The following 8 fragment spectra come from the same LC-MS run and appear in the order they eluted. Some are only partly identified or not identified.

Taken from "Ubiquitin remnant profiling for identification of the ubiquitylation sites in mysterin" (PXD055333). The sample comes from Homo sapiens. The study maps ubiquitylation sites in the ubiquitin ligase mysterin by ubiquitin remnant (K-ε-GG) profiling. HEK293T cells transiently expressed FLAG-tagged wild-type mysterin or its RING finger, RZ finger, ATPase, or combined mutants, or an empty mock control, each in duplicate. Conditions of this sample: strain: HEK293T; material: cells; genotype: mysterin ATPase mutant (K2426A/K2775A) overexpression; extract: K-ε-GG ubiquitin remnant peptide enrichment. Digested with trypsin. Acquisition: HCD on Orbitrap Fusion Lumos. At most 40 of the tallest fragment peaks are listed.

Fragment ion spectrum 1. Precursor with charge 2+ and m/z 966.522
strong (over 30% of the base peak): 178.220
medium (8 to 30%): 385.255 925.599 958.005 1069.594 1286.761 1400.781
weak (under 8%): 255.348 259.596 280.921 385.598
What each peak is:
385.255 → y3
925.599 → y7
958.005 → precursor-NH3^2
1286.761 → y10
1400.781 → y11
Candidate: ALDTMNFDVIK(gg)GKPIR - uncertain, 45%; ALDTMNFDVIKGK(gg)PIR - uncertain, 45%

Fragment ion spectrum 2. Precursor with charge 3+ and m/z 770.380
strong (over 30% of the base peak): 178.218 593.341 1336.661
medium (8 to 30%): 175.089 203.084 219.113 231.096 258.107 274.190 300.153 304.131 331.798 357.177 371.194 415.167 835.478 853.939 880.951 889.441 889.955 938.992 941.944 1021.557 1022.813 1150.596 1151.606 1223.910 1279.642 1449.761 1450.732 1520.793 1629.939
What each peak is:
175.089 → a2
203.084 → b2
231.096 → int. TE
258.107 → int. AAD
274.190 → y2
300.153 → int. EVA
304.131 → b3
357.177 → int. VAAD
371.194 → int. EVAA
415.167 → b4-H2O
593.341 → y5
835.478 → y6
853.939 → y14^2
880.951 → y15-NH3^2
889.441 → y15^2
938.992 → y16^2
1021.557 → y7
1150.596 → y8
1279.642 → y9
1336.661 → y10
1449.761 → y11
1520.793 → y12
Candidate: MATEVAADALGEEWK(gg)GYVVR - secure, 99%

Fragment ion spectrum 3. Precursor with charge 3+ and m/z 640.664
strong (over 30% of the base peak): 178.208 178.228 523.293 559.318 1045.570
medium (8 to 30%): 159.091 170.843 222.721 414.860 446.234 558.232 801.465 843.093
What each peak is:
159.091 → Imm-W
446.234 → y4
523.293 → y8^2
558.232 → b5-H2O
559.318 → y5
801.465 → y6
1045.570 → y8
Candidate: EANNFLWPFK(gg)LSSPR - probable, 90%

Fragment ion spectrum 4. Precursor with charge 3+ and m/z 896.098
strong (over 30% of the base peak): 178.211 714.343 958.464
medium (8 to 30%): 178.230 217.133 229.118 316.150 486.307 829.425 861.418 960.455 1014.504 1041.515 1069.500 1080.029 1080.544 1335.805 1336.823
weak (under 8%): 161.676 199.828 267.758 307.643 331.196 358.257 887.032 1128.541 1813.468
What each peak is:
229.118 → b2
316.150 → b3
331.196 → y3
714.343 → y7
829.425 → int. PFK(gg)LND
861.418 → y8
958.464 → y9
1069.500 → y10-NH3
1080.029 → y18^2
1128.541 → y19-H2O^2
Candidate: LDSPDPFK(gg)LNDPFQPFPGNDSPK - probable, 90%

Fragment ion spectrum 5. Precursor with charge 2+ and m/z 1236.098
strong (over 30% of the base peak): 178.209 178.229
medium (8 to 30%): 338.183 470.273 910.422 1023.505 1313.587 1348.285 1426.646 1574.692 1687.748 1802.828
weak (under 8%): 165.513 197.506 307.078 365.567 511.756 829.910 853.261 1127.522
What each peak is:
338.183 → y2
470.273 → b3
910.422 → y7
1023.505 → y8
1426.646 → y11
Candidate: NLK(gg)SLDLFNC(cam)EITNLEDYR - probable, 90%

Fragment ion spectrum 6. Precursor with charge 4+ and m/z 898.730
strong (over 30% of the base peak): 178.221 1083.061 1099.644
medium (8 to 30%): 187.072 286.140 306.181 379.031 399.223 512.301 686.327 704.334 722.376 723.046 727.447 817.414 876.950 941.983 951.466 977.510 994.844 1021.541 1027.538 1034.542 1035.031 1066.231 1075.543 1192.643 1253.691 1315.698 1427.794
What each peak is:
187.072 → b2
286.140 → b3
399.223 → b4
512.301 → b5
722.376 → y19^3
941.983 → y16^2
977.510 → y17^2
1027.538 → b28^3
1034.542 → y18^2
1083.061 → y19^2
1253.691 → y10
1427.794 → b13
Candidate: DAVLLVFANKQDLPNAMNAAEITDK(gg)LGLHSLR - probable, 90%

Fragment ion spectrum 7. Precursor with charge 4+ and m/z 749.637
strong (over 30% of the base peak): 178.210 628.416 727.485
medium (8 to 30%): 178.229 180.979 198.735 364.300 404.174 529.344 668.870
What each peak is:
529.344 → y5
628.416 → y6
727.485 → y7
Candidate: MFDK(gg)QQANTIFWSPQGQFVVLAGLR - uncertain, 60%; something else - uncertain, 40%

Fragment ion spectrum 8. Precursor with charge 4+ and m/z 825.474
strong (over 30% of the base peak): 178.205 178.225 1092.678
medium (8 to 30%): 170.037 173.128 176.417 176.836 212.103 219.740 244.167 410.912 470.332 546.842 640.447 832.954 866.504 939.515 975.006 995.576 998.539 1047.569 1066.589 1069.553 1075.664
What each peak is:
244.167 → y2
470.332 → y4
546.842 → y10^2
640.447 → y6
832.954 → b14-NH3^2
1047.569 → b19^2
1069.553 → b9
1075.664 → y10-NH3
1092.678 → y10
Candidate: NDEELNKLLGK(gg)VTIAQGGVLPNIQAVLLPK - uncertain, 55%; NDEELNK(gg)LLGKVTIAQGGVLPNIQAVLLPK - outside chance, 5%; something else - uncertain, 40%